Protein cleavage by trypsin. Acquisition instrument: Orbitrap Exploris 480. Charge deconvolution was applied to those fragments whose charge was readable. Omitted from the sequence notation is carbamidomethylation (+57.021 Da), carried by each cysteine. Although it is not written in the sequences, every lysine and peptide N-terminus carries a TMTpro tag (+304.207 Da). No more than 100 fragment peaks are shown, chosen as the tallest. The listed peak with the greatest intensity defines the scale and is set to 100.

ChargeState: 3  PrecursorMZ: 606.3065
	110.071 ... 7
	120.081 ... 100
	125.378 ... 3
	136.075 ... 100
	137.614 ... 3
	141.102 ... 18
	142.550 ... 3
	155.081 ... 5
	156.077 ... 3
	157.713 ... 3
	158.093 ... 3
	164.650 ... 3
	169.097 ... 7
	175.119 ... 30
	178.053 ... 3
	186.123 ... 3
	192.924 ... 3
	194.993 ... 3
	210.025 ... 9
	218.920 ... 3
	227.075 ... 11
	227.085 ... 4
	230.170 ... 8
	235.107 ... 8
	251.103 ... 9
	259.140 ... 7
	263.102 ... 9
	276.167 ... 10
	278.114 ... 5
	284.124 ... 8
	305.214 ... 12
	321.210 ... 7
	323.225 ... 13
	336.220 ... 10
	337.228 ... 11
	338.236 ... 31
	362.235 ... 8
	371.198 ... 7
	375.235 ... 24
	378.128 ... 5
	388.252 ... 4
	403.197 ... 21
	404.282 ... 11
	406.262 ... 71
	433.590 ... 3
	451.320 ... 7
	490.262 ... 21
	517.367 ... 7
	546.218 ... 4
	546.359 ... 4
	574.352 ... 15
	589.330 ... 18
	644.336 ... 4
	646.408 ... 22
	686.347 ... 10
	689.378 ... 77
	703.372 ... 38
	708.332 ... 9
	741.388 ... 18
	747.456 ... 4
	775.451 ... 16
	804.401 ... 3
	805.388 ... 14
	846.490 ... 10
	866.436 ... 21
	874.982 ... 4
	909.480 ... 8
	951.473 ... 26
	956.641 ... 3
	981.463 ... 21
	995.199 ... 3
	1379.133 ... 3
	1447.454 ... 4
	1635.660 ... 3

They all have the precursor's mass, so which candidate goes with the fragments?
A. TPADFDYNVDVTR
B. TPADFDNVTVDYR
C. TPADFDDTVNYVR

A, namely TPADFDYNVDVTR.

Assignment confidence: 99%
Assigned peaks:
m/z 175.119: y1
m/z 276.167: y2
m/z 375.235: y3
m/z 490.262: y4
m/z 589.330: y5
m/z 703.372: y6
m/z 866.436: y7
m/z 981.463: y8
m/z 406.262: b1
m/z 574.352: b3
m/z 689.378: b4
m/z 951.473: b6
m/z 158.093: y1-NH3
m/z 259.140: y2-NH3
m/z 686.347: y6-NH3
m/z 546.359: a3
m/z 141.102: internal PA-CO
m/z 169.097: internal PA
m/z 235.107: internal DF-CO
m/z 263.102: internal DF
m/z 278.114: internal YN
m/z 284.124: internal PAD
m/z 378.128: internal DFD
m/z 546.218: internal PADFD
m/z 120.081: imm. F
m/z 136.075: imm. Y
m/z 305.214: tag ion